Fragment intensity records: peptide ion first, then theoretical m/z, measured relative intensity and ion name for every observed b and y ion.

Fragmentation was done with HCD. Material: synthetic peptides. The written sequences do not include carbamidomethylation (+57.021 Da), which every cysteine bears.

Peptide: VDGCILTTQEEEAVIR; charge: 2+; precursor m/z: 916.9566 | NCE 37
Peak: 175.119 / 42 (y1)
Peak: 215.103 / 31 (b2)
Peak: 272.124 / 17 (b3)
Peak: 288.203 / 14 (y2)
Peak: 387.271 / 11 (y3)
Peak: 432.155 / 24 (b4)
Peak: 458.309 / 34 (y4)
Peak: 545.239 / 5 (b5)
Peak: 587.351 / 24 (y5)
Peak: 716.394 / 29 (y6)
Peak: 845.436 / 25 (y7)
Peak: 973.495 / 27 (y8)
Peak: 1074.543 / 64 (y9)
Peak: 1175.590 / 100 (y10)
Peak: 1288.674 / 90 (y11)
Peak: 1401.758 / 19 (y12)
Peak: 1618.811 / 1 (y14)

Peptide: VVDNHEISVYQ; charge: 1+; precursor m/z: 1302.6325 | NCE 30
Peak: 565.273 / 39 (b5)
Peak: 694.315 / 100 (b6)
Peak: 807.400 / 65 (b7)
Peak: 875.426 / 8 (y7)
Peak: 894.432 / 28 (b8)
Peak: 993.500 / 20 (b9)
Peak: 1156.563 / 21 (b10)

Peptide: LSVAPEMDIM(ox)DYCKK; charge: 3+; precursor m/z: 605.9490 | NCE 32
Peak: 147.113 / 7 (y1)
Peak: 201.123 / 21 (b2)
Peak: 275.208 / 4 (y2)
Peak: 300.192 / 6 (b3)
Peak: 371.229 / 3 (b4)
Peak: 435.238 / 4 (y3)
Peak: 487.228 / 3 (y7++)
Peak: 598.302 / 10 (y4)
Peak: 610.261 / 10 (y9++)
Peak: 674.783 / 6 (y10++)
Peak: 713.329 / 7 (y5)
Peak: 723.309 / 100 (y11++)
Peak: 758.828 / 34 (y12++)
Peak: 808.362 / 4 (y13++)
Peak: 851.878 / 6 (y14++)
Peak: 860.364 / 8 (y6)
Peak: 973.448 / 8 (y7)
Peak: 1088.475 / 10 (y8)
Peak: 1219.516 / 12 (y9)
Peak: 1348.558 / 5 (y10)
Peak: 1381.601 / 2 (b12)
Peak: 1445.611 / 6 (y11)

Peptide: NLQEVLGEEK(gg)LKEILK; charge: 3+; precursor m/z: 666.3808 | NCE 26
Peak: 147.113 / 2 (y1)
Peak: 228.134 / 20 (b2)
Peak: 260.197 / 2 (y2)
Peak: 356.193 / 10 (b3)
Peak: 373.281 / 1 (y3)
Peak: 485.235 / 6 (b4)
Peak: 502.324 / 2 (y4)
Peak: 557.845 / 2 (y8++)
Peak: 584.304 / 4 (b5)
Peak: 622.366 / 3 (y9++)
Peak: 630.419 / 1 (y5)
Peak: 650.877 / 28 (y10++)
Peak: 697.388 / 2 (b6)
Peak: 707.419 / 31 (y11++)
Peak: 756.953 / 28 (y12++)
Peak: 821.475 / 65 (y13++)
Peak: 885.504 / 100 (y14++)
Peak: 942.046 / 3 (y15++)
Peak: 1300.747 / 2 (y10)

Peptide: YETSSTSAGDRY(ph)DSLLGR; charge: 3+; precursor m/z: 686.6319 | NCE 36
Peak: 175.119 / 30 (y1)
Peak: 232.140 / 8 (y2)
Peak: 293.113 / 45 (b2)
Peak: 345.224 / 5 (y3)
Peak: 394.161 / 5 (b3)
Peak: 458.309 / 6 (y4)
Peak: 530.253 / 29 (y8++)
Peak: 545.341 / 36 (y5)
Peak: 616.277 / 18 (y10++)
Peak: 651.796 / 14 (y11++)
Peak: 695.312 / 30 (y12++)
Peak: 745.835 / 15 (y13++)
Peak: 789.351 / 32 (y14++)
Peak: 832.867 / 35 (y15++)
Peak: 883.391 / 100 (y16++)
Peak: 947.913 / 7 (y17++)

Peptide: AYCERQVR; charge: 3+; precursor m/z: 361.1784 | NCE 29
Peak: 175.119 / 18 (y1)
Peak: 274.187 / 3 (y2)
Peak: 279.677 / 8 (y4++)
Peak: 344.198 / 7 (y5++)
Peak: 402.246 / 5 (y3)
Peak: 424.214 / 100 (y6++)
Peak: 505.745 / 64 (y7++)

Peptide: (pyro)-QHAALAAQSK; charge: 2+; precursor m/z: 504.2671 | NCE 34
Peak: 147.113 / 7 (y1)
Peak: 234.145 / 24 (y2)
Peak: 249.098 / 100 (b2)
Peak: 320.135 / 65 (b3)
Peak: 323.669 / 1 (b7++)
Peak: 362.203 / 10 (y3)
Peak: 391.172 / 64 (b4)
Peak: 433.241 / 21 (y4)
Peak: 448.751 / 3 (y9++)
Peak: 504.278 / 72 (y5)
Peak: 575.294 / 16 (b6)
Peak: 617.362 / 22 (y6)
Peak: 646.331 / 5 (b7)
Peak: 688.399 / 23 (y7)
Peak: 759.436 / 24 (y8)
Peak: 774.389 / 1 (b8)